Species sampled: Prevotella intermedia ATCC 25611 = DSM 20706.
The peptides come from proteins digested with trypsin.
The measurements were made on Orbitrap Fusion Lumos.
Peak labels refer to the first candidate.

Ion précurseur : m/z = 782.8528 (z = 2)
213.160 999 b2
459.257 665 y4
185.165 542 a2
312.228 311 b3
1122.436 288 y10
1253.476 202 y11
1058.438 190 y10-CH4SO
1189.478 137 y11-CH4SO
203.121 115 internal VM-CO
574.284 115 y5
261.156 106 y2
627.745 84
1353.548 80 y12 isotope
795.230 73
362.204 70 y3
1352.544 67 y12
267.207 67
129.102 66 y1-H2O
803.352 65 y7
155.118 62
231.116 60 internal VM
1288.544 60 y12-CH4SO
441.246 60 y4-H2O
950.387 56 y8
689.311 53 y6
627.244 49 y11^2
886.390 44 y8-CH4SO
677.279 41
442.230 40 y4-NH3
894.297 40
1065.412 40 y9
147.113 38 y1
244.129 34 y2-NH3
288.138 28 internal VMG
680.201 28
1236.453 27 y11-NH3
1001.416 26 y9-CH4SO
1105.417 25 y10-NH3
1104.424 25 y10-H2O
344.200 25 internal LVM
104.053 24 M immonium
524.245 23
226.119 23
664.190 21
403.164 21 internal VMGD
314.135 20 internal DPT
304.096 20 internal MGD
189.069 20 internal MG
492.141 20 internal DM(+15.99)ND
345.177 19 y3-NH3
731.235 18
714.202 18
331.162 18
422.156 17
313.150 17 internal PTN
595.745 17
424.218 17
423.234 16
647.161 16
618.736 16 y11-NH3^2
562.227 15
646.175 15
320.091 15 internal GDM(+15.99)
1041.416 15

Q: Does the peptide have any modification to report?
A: Yes, this peptide carries oxidation on M7.

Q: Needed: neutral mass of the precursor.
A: Take the m/z, subtract 1.00728, multiply what remains by 2, and you get 1563.691 Da.

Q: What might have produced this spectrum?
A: VLVMGDM(+15.99)NDDPTNK (very strong, 99%)

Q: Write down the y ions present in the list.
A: y1, y2, y3, y4, y5, y6, y7, y8, y9, y10, y11 and y12.

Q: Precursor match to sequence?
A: The calculated value is m/z 782.8527, and the resulting error is +0.1 ppm.

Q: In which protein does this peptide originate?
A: Nuclease (nucA, A0A140JTF2), residues 226 to 239 (other genes whose proteins hold it: 12).